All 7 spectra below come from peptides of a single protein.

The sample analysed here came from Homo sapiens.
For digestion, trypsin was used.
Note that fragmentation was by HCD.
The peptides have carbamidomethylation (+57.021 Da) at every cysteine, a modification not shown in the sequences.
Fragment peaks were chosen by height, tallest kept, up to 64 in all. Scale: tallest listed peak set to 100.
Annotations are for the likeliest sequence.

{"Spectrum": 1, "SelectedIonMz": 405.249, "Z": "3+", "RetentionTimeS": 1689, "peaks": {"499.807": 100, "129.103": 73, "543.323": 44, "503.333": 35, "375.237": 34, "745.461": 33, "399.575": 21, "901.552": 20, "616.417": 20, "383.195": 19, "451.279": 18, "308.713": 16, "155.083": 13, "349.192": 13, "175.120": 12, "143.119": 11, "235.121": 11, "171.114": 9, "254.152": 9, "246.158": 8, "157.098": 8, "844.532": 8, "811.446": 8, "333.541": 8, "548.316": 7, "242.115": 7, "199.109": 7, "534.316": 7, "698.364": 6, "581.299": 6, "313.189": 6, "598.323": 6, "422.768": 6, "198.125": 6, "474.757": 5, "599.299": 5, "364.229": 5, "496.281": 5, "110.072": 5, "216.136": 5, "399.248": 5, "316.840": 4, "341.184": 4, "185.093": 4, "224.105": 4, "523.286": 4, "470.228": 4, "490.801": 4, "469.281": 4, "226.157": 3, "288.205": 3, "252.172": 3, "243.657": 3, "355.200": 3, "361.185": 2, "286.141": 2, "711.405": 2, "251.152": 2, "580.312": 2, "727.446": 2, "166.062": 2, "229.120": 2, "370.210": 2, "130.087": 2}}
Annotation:
* 175.120 = y1
* 288.205 = y2
* 375.237 = y3
* 503.333 = y4
* 252.172 = y4++
* 616.417 = y5
* 308.713 = y5++
* 745.461 = y6
* 844.532 = y7
* 422.768 = y7++
* 901.552 = y8
* 451.279 = y8++
* 499.807 = y9++
* 333.541 = y9+++
* 543.323 = y10++
* 216.136 = b2
* 313.189 = b3
* 157.098 = b3++
* 370.210 = b4
* 469.281 = b5
* 598.323 = b6
* 711.405 = b7
* 243.657 = y4-NH3++
* 727.446 = y6-H2O
* 364.229 = y6-H2O++
* 490.801 = y9-H2O++
* 534.316 = y10-H2O++
* 198.125 = b2-H2O
* 199.109 = b2-NH3
* 580.312 = b6-H2O
* 581.299 = b6-NH3
* 399.248 = prec-H2O+++
* 399.575 = prec-NH3+++
* 155.083 = PG internal
* 185.093 = SP internal
* 224.105 = SPG-H2O internal
* 229.120 = VE internal
* 242.115 = SPG internal
* 254.152 = PGV internal
* 286.141 = GVE internal
* 341.184 = SPGV internal
* 383.195 = PGVE internal
* 496.281 = PGVEI internal
Assignment: KSPGVEIKSLR (0.99)

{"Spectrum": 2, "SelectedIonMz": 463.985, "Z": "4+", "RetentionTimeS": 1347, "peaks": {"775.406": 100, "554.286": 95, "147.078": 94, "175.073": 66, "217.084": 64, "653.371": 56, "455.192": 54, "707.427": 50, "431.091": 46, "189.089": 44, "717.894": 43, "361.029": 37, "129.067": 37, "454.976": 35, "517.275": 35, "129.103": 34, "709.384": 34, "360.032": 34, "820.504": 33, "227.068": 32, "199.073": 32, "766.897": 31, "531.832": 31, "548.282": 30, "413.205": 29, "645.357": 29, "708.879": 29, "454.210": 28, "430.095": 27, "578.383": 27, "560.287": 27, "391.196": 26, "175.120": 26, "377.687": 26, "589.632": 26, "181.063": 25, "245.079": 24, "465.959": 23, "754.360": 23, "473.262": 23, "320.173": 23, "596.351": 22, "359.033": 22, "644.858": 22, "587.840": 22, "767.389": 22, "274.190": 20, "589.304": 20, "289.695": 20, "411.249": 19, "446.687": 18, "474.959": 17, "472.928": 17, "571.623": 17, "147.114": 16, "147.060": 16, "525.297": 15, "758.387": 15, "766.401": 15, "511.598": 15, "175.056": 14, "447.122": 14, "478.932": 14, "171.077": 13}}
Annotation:
* 147.114 = y1
* 578.383 = y4
* 289.695 = y4++
* 707.427 = y5
* 820.504 = y6
* 531.832 = y8++
* 596.351 = y9++
* 653.371 = y10++
* 717.894 = y11++
* 478.932 = y11+++
* 775.406 = y12++
* 517.275 = y12+++
* 560.287 = y13+++
* 589.304 = y14+++
* 175.073 = b2
* 129.103 = y1-H2O
* 587.840 = y9-NH3++
* 644.858 = y10-NH3++
* 709.384 = y11-NH3++
* 766.401 = y12-H2O++
* 766.897 = y12-NH3++
* 147.078 = a2
* 189.089 = SE-CO internal
* 199.073 = SE-H2O internal
* 217.084 = SE internal
* 227.068 = ED-H2O internal
* 245.079 = ED internal
* 645.357 = y10-NH3++ iso1
Assignment: SSEDENENKIEFRKK (0.99)

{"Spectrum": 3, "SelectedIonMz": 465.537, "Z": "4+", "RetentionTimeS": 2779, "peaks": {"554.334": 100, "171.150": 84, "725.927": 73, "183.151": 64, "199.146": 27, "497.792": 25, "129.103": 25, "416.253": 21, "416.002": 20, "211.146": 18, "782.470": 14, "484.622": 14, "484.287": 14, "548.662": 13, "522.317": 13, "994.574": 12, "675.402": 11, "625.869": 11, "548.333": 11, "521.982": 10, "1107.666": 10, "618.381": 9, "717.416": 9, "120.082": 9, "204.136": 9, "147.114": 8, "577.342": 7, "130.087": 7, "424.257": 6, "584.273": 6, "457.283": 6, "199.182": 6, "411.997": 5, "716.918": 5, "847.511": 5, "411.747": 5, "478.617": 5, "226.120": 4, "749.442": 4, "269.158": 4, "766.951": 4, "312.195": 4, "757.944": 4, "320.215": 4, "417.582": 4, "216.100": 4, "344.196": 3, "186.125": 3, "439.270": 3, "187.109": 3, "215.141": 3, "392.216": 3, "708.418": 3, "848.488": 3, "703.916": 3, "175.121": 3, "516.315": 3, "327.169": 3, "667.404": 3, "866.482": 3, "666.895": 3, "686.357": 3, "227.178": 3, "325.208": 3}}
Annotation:
* 147.114 = y1
* 204.136 = y2
* 392.216 = y4
* 847.511 = y8
* 424.257 = y8++
* 994.574 = y9
* 497.792 = y9++
* 1107.666 = y10
* 554.334 = y10++
* 618.381 = y11++
* 675.402 = y12++
* 725.927 = y13++
* 484.287 = y13+++
* 782.470 = y14++
* 521.982 = y14+++
* 416.002 = y15++++
* 199.146 = b2
* 129.103 = y1-H2O
* 130.087 = y1-NH3
* 186.125 = y2-H2O
* 187.109 = y2-NH3
* 666.895 = y12-NH3++
* 716.918 = y13-H2O++
* 717.416 = y13-NH3++
* 171.150 = a2
* 183.151 = PI-CO internal
* 211.146 = PI internal
* 215.141 = IT internal
* 216.100 = TN internal
* 312.195 = PIT internal
* 344.196 = TNK internal
* 457.283 = ITNK internal
* 120.082 = imm. F
* 416.253 = y15++++ iso1
* 484.622 = y13+++ iso1
* 522.317 = y14+++ iso1
Assignment: VVPITNKLFVRLSSTGK (0.99)

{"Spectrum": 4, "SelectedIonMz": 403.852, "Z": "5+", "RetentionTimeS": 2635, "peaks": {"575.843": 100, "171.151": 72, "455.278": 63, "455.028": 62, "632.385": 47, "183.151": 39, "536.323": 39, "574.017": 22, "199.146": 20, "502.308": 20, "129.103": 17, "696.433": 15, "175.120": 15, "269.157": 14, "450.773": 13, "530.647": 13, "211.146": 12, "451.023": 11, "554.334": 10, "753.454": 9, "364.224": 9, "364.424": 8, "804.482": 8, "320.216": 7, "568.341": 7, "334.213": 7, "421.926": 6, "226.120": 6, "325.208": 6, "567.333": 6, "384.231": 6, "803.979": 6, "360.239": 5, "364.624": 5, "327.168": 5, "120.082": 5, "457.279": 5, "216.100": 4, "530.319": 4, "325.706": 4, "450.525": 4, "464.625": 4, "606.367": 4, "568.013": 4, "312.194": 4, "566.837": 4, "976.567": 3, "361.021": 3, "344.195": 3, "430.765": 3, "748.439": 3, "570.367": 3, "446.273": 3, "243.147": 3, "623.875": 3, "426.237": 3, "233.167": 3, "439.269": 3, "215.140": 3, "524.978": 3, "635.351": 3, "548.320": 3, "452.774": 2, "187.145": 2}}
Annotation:
* 175.120 = y1
* 360.239 = y3
* 548.320 = y5
* 635.351 = y6
* 748.439 = y7
* 452.774 = y8++
* 502.308 = y9++
* 575.843 = y10++
* 384.231 = y10+++
* 632.385 = y11++
* 421.926 = y11+++
* 696.433 = y12++
* 464.625 = y12+++
* 753.454 = y13++
* 803.979 = y14++
* 536.323 = y14+++
* 574.017 = y15+++
* 606.367 = y16+++
* 364.224 = y16^5
* 199.146 = b2
* 566.837 = y10-H2O++
* 567.333 = y10-NH3++
* 623.875 = y11-NH3++
* 171.151 = a2
* 183.151 = PI-CO internal
* 187.145 = IT-CO internal
* 211.146 = PI internal
* 215.140 = IT internal
* 216.100 = TN internal
* 243.147 = NK internal
* 312.194 = PIT internal
* 344.195 = TNK internal
* 426.237 = PITN internal
* 457.279 = ITNK internal
* 554.334 = PITNK internal
* 120.082 = imm. F
* 364.424 = y16^5 iso1
* 364.624 = y16^5 iso2
* 804.482 = y14++ iso1
Assignment: VVPITNKLFVRLSSTGKR (0.99)

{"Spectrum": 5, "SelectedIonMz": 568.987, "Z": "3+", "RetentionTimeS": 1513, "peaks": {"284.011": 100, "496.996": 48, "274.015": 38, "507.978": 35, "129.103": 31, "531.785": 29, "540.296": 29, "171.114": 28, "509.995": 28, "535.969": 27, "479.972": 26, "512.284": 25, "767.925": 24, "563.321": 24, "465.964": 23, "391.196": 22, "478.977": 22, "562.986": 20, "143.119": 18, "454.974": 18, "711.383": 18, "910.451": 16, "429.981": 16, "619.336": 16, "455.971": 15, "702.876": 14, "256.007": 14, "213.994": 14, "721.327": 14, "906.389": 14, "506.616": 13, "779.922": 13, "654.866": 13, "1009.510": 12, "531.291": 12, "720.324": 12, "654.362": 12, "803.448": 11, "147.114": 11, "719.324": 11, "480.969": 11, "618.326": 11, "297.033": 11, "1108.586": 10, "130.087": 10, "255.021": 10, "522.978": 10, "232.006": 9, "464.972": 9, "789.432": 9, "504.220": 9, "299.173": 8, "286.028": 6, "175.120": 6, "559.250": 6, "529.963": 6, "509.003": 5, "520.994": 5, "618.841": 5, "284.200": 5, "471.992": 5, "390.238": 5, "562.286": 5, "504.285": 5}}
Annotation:
* 147.114 = y1
* 390.238 = y3
* 562.286 = y5
* 910.451 = y9
* 1009.510 = y10
* 1108.586 = y11
* 618.841 = y12++
* 654.362 = y13++
* 711.383 = y14++
* 767.925 = y15++
* 512.284 = y15+++
* 803.448 = y16++
* 535.969 = y16+++
* 171.114 = b2
* 284.200 = b3
* 779.922 = b16++
* 129.103 = y1-H2O
* 130.087 = y1-NH3
* 702.876 = y14-NH3++
* 143.119 = a2
* 562.986 = prec-H2O+++
* 563.321 = prec-NH3+++
* 299.173 = ALN internal
* 654.866 = y13++ iso1
Assignment: VALNAKVVGGPHGDKDK (0.99)

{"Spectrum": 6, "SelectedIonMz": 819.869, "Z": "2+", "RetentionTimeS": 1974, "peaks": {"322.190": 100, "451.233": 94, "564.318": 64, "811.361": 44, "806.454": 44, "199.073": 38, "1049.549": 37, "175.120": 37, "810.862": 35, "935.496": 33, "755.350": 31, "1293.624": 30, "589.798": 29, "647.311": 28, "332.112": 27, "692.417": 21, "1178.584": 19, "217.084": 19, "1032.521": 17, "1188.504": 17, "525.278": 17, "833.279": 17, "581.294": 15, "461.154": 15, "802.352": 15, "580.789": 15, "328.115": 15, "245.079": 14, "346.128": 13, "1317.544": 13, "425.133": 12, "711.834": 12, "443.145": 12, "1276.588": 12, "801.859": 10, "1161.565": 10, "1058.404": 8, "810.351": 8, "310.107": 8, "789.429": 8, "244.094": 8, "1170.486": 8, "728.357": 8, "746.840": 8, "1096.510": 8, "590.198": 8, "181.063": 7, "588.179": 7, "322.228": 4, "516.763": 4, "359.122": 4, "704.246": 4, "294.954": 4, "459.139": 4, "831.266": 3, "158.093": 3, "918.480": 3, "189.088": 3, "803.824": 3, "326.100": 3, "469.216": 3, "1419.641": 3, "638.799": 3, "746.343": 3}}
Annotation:
* 175.120 = y1
* 322.190 = y2
* 451.233 = y3
* 564.318 = y4
* 692.417 = y5
* 806.454 = y6
* 935.496 = y7
* 1049.549 = y8
* 525.278 = y8++
* 1178.584 = y9
* 589.798 = y9++
* 1293.624 = y10
* 647.311 = y10++
* 711.834 = y11++
* 755.350 = y12++
* 217.084 = b2
* 346.128 = b3
* 461.154 = b4
* 590.198 = b5
* 704.246 = b6
* 833.279 = b7
* 1188.504 = b10
* 1317.544 = b11
* 158.093 = y1-NH3
* 789.429 = y6-NH3
* 918.480 = y7-NH3
* 1032.521 = y8-NH3
* 516.763 = y8-NH3++
* 1161.565 = y9-NH3
* 580.789 = y9-H2O++
* 581.294 = y9-NH3++
* 1276.588 = y10-NH3
* 638.799 = y10-NH3++
* 746.343 = y12-H2O++
* 746.840 = y12-NH3++
* 199.073 = b2-H2O
* 328.115 = b3-H2O
* 443.145 = b4-H2O
* 1058.404 = b9-NH3
* 1170.486 = b10-H2O
* 189.088 = a2
* 810.862 = prec-H2O++
* 811.361 = prec-NH3++
* 244.094 = EN internal
* 245.079 = ED internal
* 332.112 = SED internal
* 359.122 = DEN internal
Assignment: [Acetyl]-SSEDENENKIEFR (0.99)

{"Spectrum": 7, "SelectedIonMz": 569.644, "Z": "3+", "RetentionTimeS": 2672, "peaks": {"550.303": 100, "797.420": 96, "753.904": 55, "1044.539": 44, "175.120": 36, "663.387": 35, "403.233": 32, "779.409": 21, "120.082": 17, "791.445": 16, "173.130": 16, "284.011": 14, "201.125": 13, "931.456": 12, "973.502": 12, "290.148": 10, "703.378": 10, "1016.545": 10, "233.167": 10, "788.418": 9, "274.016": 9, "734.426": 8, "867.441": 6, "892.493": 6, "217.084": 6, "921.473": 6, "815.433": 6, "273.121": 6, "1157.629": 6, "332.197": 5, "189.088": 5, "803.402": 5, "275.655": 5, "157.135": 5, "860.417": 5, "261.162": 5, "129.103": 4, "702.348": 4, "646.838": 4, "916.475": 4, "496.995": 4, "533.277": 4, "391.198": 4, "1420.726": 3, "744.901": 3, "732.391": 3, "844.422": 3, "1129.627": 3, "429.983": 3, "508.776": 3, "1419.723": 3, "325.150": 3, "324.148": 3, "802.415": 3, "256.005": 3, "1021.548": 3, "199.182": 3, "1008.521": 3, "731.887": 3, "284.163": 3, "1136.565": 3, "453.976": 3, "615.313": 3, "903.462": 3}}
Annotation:
* 175.120 = y1
* 290.148 = y2
* 403.233 = y3
* 550.303 = y4
* 275.655 = y4++
* 663.387 = y5
* 332.197 = y5++
* 734.426 = y6
* 791.445 = y7
* 892.493 = y8
* 1021.548 = y9
* 1136.565 = y10
* 646.838 = y11++
* 703.378 = y12++
* 753.904 = y13++
* 797.420 = y14++
* 201.125 = b2
* 815.433 = b7
* 916.475 = b8
* 973.502 = b9
* 1044.539 = b10
* 1157.629 = b11
* 273.121 = y2-NH3
* 533.277 = y4-NH3
* 744.901 = y13-H2O++
* 788.418 = y14-H2O++
* 284.163 = b3-H2O
* 173.130 = a2
* 1016.545 = a10
* 1129.627 = a11
* 189.088 = ST internal
* 233.167 = IF-CO internal
* 261.162 = IF internal
* 120.082 = imm. F
Assignment: ISTLRDETGAIFIDR (0.99)

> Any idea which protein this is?
BTB/POZ domain-containing protein KCTD3 (KCTD3, Q9Y597).

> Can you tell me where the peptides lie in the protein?
ISTLRDETGAIFIDR (52-66), VALNAKVVGGPHGDKDK (232-248), VVPITNKLFVRLSSTGK (504-520), VVPITNKLFVRLSSTGKR (504-521), KSPGVEIKSLR (710-720), SSEDENENKIEFR (742-754), SSEDENENKIEFRKK (742-756).

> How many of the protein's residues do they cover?
Coverage 9% (76/815 residues).